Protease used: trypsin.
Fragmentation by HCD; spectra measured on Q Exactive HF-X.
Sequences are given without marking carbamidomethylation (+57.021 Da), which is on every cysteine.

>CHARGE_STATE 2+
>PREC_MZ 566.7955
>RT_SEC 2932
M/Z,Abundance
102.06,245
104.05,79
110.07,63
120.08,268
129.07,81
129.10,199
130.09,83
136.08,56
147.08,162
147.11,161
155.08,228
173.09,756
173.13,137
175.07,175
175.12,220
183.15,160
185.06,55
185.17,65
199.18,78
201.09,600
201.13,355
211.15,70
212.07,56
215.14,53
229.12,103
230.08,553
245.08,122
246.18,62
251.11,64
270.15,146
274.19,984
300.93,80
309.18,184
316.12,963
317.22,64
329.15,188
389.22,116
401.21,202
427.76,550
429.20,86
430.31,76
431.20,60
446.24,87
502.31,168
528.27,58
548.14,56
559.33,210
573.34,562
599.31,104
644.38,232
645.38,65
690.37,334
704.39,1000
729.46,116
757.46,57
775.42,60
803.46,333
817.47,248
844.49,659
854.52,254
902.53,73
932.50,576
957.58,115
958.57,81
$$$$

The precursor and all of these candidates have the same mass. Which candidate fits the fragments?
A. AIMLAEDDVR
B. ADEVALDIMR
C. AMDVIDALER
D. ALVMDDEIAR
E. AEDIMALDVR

E; AEDIMALDVR. Series b and y, matched ions: 3 for A, 4 for B, 1 for C, 1 for D and 11 for E.

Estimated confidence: 99%
Ion assignments: 175.12: y1+, 274.19: y2+, 389.22: y3+, 502.31: y4+, 573.34: y5+, 704.39: y6+, 817.47: y7+, 932.50: y8+, 201.09: b2+, 316.12: b3+, 429.20: b4+, 173.09: a2+, 401.21: a4+, 201.13: internal DI-CO, 229.12: internal DI, 245.08: internal ED, 431.20: internal DIMA, 102.06: Imm-E, 104.05: Imm-M